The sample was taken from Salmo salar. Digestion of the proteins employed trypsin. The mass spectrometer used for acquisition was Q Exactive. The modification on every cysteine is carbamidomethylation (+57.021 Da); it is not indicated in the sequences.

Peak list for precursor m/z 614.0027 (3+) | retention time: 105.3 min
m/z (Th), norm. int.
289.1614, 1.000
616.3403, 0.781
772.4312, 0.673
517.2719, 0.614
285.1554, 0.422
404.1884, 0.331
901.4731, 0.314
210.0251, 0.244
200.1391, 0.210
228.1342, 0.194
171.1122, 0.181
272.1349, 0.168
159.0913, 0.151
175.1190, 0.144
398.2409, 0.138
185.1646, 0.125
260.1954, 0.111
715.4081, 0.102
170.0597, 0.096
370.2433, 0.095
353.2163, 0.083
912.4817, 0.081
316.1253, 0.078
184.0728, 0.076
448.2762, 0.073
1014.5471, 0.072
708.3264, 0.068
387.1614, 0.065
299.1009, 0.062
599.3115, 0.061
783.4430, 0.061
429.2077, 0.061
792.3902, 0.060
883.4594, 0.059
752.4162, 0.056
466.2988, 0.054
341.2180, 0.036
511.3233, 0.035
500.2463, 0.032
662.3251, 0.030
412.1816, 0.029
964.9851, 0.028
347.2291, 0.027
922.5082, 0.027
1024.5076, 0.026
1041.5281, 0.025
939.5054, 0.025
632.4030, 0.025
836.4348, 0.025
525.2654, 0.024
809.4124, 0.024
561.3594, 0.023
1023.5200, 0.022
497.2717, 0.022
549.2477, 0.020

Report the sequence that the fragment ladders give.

The neutral mass is 1838.986 Da for the 3+ precursor at m/z 614.0027.

Here is the y series, read from the C-terminus and starting from water plus a proton (19.018):
y1 175.1190: +156.1012 = R
y2 289.1614: +114.0424 = N
y3 404.1884: +115.0270 = D
y4 517.2719: +113.0835 = L/I
y5 616.3403: +99.0684 = V
y6 715.4081: +99.0678 = V
y7 772.4312: +57.0231 = G
y8 901.4731: +129.0419 = E
y9 1014.5471: +113.0740 = L/I
Remainder from the last y ion to MH+: 825.45 = a gap, not read here

b ions read from the N-terminal end; the starting point is a proton (1.007):
b2 171.1122: +170.1049 = perhaps A + V, or G + L/I (order unknown)
b3 285.1554: +114.0432 = N
b4 398.2409: +113.0855 = L/I
b5 511.3233: +113.0824 = L/I

Between the cleavages of b 511.3233 and y 1014.5471, by the precursor mass: 315.13 = perhaps E + W (order unknown)

These singly charged ions give only part of the sequence: <170.1049>NLL<315.13>LEGVVLDNR. Leu and Ile weigh the same, so both are written L.

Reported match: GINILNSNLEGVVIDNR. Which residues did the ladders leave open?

170.1049 Da is GI, whose residues add up to 170.106.
315.13 Da is NSN, whose residues add up to 315.118.
Its calculated mass is 1838.985 Da, and the precursor gives 1838.986.

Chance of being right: 99%
Fragment ions:
| m/z | ion |
|---|---|
| 175.1190 | y1 |
| 289.1614 | y2 |
| 404.1884 | y3 |
| 517.2719 | y4 |
| 616.3403 | y5 |
| 715.4081 | y6 |
| 772.4312 | y7 |
| 901.4731 | y8 |
| 1014.5471 | y9 |
| 171.1122 | b2 |
| 285.1554 | b3 |
| 398.2409 | b4 |
| 511.3233 | b5 |
| 272.1349 | y2-NH3 |
| 387.1614 | y3-NH3 |
| 500.2463 | y4-NH3 |
| 599.3115 | y5-NH3 |
| 883.4594 | y8-H2O |
| 809.4124 | b8-NH3 |
| 370.2433 | a4 |
| 200.1391 | internal-IN-CO |
| 228.1342 | internal-IN |
| 316.1253 | internal-NSN |
| 341.2180 | internal-INI |
| 429.2077 | internal-LNSN |